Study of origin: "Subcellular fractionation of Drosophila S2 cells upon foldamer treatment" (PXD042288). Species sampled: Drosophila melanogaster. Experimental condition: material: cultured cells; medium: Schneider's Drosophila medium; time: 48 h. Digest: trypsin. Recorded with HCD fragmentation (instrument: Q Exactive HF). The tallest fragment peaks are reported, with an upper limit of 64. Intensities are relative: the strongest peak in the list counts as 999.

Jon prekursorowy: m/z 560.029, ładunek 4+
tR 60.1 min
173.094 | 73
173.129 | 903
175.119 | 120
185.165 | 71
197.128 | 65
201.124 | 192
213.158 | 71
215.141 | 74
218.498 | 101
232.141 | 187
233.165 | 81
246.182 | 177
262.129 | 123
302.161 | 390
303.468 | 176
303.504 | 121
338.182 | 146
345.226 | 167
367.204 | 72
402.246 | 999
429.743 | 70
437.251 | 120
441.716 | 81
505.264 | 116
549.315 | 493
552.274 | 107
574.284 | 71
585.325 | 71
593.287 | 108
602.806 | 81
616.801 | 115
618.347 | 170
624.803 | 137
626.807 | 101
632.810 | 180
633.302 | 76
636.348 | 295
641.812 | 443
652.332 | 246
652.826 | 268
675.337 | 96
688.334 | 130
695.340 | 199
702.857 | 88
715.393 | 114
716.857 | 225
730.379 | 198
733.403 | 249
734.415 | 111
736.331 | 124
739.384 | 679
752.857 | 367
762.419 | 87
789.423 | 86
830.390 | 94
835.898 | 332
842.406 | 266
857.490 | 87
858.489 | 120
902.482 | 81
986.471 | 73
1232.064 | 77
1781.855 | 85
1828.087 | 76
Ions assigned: 402.246 [y4+], 173.129 [a2+], 549.315 [y5+], 641.812 [y12++], 752.857 [b13++], 835.898 [b15-H2O++], 636.348 [y6+], 842.406 [b7+], 733.403 [y7+], 695.340 [b6+], 201.124 [b2+], 232.141 [y2+], 632.810 [y12-H2O++], 345.226 [y3+], 338.182 [b3+], 175.119 [y1+], 437.251 [b4+], 715.393 [y7-H2O+], 593.287 [y11++], 633.302 [y12-NH3++], 367.204 [y7++]
Rank 1: TVHVEEFIPSVVEPSFGIGR with a calcium ion in place of two protons (+37.947 Da) (unlocalised)
Probability: 90%
Protein's organism: Drosophila melanogaster | Measured neutral mass: 2236.087 Da